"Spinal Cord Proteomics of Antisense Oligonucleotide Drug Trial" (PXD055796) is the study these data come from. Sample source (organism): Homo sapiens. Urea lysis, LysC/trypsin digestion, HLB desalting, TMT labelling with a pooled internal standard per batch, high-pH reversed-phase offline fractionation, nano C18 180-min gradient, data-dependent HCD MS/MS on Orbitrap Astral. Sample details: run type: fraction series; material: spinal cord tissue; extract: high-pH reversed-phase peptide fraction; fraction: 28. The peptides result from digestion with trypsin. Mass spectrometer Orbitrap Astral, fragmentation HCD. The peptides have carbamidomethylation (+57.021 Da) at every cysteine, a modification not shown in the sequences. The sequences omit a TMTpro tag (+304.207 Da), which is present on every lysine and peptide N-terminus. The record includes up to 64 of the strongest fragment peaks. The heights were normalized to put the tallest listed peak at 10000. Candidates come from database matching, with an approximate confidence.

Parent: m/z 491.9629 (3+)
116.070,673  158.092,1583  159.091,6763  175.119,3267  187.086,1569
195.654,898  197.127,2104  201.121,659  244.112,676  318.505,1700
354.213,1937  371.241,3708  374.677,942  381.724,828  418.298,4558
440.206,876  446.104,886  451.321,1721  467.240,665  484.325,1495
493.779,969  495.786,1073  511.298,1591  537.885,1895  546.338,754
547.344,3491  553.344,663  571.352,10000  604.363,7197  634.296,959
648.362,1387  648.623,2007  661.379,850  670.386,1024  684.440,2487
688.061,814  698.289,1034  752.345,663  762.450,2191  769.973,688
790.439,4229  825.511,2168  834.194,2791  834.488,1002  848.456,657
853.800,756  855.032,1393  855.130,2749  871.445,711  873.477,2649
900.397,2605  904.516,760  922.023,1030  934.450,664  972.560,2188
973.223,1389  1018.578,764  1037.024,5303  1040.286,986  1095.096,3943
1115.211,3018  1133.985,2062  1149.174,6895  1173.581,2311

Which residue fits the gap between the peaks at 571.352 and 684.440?
Between the peaks lies a gap of 113.088, matching leucine or isoleucine (L/I), for which the residue mass is 113.084.

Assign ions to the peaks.
175.119	y1
371.241	y3
484.325	y4
571.352	y5
684.440	y6
418.298	b1
547.344	b2
604.363	b3
790.439	b4
158.092	y1-NH3
354.213	y3-NH3
553.344	y5-H2O
762.450	a4
197.127	internal PV
201.121	internal LS
159.091	imm W

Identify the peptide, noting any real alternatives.
1) LEGWLSLPVR (prob. 99%)

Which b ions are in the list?
b1, b2, b3 and b4.

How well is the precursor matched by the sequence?
Error in ppm: -0.5 (calculated m/z 491.9631).

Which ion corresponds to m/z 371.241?
Identity of m/z 371.241: y3 - the last 3 residues (PVR), charge 1+.